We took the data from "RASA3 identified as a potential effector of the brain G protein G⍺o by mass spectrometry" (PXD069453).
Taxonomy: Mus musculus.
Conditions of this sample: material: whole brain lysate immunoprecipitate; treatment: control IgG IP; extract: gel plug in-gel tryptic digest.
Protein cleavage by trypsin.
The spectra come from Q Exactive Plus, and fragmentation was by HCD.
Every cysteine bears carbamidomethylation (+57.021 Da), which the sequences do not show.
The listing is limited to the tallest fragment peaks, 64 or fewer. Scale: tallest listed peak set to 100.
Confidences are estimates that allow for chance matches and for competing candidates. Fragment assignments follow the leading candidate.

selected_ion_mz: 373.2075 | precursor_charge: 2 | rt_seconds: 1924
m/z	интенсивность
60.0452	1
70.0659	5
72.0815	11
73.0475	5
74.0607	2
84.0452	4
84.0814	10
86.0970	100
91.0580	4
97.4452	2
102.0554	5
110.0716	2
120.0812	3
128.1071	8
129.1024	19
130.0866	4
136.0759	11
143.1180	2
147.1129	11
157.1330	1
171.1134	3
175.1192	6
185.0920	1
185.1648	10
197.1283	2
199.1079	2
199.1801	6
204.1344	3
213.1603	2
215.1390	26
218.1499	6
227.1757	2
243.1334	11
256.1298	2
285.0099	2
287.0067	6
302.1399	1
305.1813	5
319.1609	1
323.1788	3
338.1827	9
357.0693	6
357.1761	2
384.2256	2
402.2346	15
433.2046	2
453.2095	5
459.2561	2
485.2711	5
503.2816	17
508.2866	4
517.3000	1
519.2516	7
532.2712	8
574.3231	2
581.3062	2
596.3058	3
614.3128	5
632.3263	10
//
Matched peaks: 60.0452 = imm. S; 70.0659 = imm. P; 74.0607 = imm. T; 84.0452 = imm. E-H2O; 84.0814 = imm. K-NH3; 86.0970 = imm. L/I; 102.0554 = imm. E; 129.1024 = y1-H2O; 130.0866 = y1-NH3; 147.1129 = y1; 171.1134 = int TP-CO; 185.0920 = int PS; 199.1079 = int TP; 215.1390 = a2; 218.1499 = y2; 243.1334 = b2; 256.1298 = int PSA; 305.1813 = y3; 357.1761 = int TPSA; 384.2256 = y4-H2O; 402.2346 = y4; 485.2711 = y5-H2O; 503.2816 = y5; 614.3128 = y6-H2O; 632.3263 = y6
First choice: LETPSAK (confidence 99%)
Modifications: none
Calculated monoisotopic mass: 744.4018 Da
Precursor error: -1.8 ppm
Share of listed intensity explained: 66%
Bond coverage: 6 of 6
Protein match: Long-chain specific acyl-CoA dehydrogenase, mitochondrial (Acadl, P51174)
Location: 36-42
Observed mass: 744.400 Da
Order not fixed by the main ion series: none